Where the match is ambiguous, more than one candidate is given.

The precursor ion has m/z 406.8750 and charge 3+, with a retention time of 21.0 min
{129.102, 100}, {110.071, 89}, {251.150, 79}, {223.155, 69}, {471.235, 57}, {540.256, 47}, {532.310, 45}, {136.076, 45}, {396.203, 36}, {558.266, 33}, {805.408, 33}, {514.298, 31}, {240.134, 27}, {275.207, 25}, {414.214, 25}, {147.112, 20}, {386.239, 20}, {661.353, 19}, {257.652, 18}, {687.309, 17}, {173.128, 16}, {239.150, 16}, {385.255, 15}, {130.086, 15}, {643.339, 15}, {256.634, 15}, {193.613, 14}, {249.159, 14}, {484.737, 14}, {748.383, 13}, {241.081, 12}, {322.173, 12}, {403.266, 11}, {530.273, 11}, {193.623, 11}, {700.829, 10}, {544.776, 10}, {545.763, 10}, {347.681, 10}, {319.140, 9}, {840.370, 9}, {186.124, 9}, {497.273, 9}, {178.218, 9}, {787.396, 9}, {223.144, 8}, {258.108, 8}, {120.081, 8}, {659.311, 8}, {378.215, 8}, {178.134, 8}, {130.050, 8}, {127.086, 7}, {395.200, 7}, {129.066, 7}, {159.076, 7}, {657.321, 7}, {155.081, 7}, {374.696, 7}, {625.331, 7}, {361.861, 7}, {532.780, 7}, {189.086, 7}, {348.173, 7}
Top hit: HLYGSEEQKK
Confidence: near certain
Modifications: none
Calculated monoisotopic mass: 1217.6041 Da
Error: -0.7 ppm
Bond coverage: 8 of 9
Organism: Homo sapiens
Peaks accounted for:
{129.102, 100} (y1-H2O), {110.071, 89} (imm H), {251.150, 79} (b2), {223.155, 69} (a2), {471.235, 57} (b4), {540.256, 47} (b5-H2O), {532.310, 45} (y4), {136.076, 45} (imm Y), {396.203, 36} (b3-H2O), {558.266, 33} (b5), {805.408, 33} (y7), {514.298, 31} (y4-H2O), {240.134, 27} (?), {275.207, 25} (y2), {414.214, 25} (b3), {147.112, 20} (y1), {386.239, 20} (y3-NH3), {661.353, 19} (y5), {257.652, 18} (y4-H2O++), {687.309, 17} (b6), {173.128, 16} (?), {239.150, 16} (?), {385.255, 15} (y3-H2O), {130.086, 15} (y1-NH3), {643.339, 15} (y5-H2O), {256.634, 15} (?), {193.613, 14} (?), {249.159, 14} (?), {484.737, 14} (y8++), {748.383, 13} (y6), {241.081, 12} (?), {322.173, 12} (y5-H2O++), {403.266, 11} (y3), {530.273, 11} (a5), {193.623, 11} (y3-NH3++), {700.829, 10} (?), {544.776, 10} (?), {545.763, 10} (?), {347.681, 10} (?), {319.140, 9} (?), {840.370, 9} (?), {186.124, 9} (?), {497.273, 9} (?), {178.218, 9} (?), {787.396, 9} (y7-H2O), {223.144, 8} (?), {258.108, 8} (internal-EQ), {120.081, 8} (?), {659.311, 8} (a6), {378.215, 8} (?), {178.134, 8} (?), {130.050, 8} (?), {127.086, 7} (?), {395.200, 7} (?), {129.066, 7} (?), {159.076, 7} (?), {657.321, 7} (?), {155.081, 7} (?), {374.696, 7} (y6++), {625.331, 7} (?), {361.861, 7} (?), {532.780, 7} (?), {189.086, 7} (?), {348.173, 7} (?)

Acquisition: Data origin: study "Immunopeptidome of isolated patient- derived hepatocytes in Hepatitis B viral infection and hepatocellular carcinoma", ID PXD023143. The sample is from Homo sapiens. The sample: extract: HLA-I bound peptides (immunoprecipitation). No enzymatic digestion preceded the measurement of these peptides. MS2 spectra: HCD, acquired on Orbitrap Fusion Lumos.